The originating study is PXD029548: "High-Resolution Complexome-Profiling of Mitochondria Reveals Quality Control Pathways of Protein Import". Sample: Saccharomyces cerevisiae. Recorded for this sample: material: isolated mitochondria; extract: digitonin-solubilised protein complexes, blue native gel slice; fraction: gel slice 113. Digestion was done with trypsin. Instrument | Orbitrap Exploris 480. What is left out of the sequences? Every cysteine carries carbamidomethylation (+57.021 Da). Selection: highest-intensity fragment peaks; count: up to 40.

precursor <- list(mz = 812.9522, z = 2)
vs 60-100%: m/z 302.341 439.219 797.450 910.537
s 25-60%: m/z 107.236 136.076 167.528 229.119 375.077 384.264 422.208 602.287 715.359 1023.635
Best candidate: [Gln->pyro-Glu]-QVIDYILLELSAHK - 0.90
Error: +1.6 ppm | Matched intensity: 64% | Bond coverage: 4 of 13 | Protein's organism: Saccharomyces cerevisiae
Ions assigned: 136.076: immonium Y, 229.119: ID internal, 439.219: b4, 602.287: b5, 715.359: b6, 797.450: y7, 910.537: y8, 1023.635: y9